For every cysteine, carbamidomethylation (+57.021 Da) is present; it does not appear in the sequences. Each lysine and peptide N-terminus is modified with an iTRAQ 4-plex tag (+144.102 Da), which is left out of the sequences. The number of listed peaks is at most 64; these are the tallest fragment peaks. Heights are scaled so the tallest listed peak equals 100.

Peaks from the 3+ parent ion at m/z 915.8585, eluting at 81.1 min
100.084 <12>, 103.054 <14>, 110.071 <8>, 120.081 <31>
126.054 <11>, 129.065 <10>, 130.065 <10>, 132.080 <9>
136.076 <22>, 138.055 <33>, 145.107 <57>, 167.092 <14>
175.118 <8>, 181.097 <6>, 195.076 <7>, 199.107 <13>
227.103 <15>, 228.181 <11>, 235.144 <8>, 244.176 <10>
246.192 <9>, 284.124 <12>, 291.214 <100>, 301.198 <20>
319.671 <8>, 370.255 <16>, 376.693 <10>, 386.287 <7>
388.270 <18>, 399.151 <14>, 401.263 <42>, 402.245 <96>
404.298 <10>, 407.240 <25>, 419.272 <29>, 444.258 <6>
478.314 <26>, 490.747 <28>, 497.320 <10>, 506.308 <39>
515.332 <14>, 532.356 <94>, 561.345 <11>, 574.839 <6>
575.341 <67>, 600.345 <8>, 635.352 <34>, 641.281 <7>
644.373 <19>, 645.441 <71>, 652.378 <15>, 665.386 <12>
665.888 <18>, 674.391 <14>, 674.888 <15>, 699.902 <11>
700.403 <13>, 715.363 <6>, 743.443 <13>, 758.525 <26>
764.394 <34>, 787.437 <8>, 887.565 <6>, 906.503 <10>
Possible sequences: {"VYVEELKPTPEGDLEILLQK": "99%"}
Mods: only the fixed ones; Molecular formula: C118[13C]9H209N26[15N]3O37; Calculated mass: 2744.5577 Da; Precursor error: -1.5 ppm; Matched intensity: 68%; Bonds covered: 14 of 19; Protein's organism: Bos taurus; Observed mass: 2744.554 Da; Stretches of unproven order: L6-K7, P8-T9, P10-E11, G12-L14
Marked peaks: 136.076 imm. Y, 181.097 internal PT-H2O, 199.107 internal PT, 227.103 internal PE, 244.176 b1, 284.124 internal PEG, 291.214 y1, 370.255 internal KP, 386.287 internal LK, 399.151 internal PEGD, 401.263 y2-H2O, 402.245 y2-NH3, 407.240 b2, 419.272 y2, 478.314 a3, 506.308 b3, 515.332 y3-NH3, 532.356 y3, 575.341 b7²⁺, 635.352 b4, 641.281 internal PEGDLE, 644.373 internal EELK, 645.441 y4, 665.386 b9-H2O²⁺, 665.888 b9-H2O²⁺ 13C, 674.391 b9²⁺, 674.888 b9²⁺ 13C, 699.902 y11²⁺, 700.403 y11²⁺ 13C, 758.525 y5, 764.394 b5, 787.437 b11²⁺, 887.565 y6

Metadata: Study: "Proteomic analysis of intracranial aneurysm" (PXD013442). Organism of origin: Homo sapiens. Sample conditions: material: brain vessel tissue; groups in itraq mix: control and three intracranial aneurysm subgroups (pooled). Peptides were produced with trypsin as the protease. The instrument in this experiment was LTQ Orbitrap; ions were fragmented by HCD.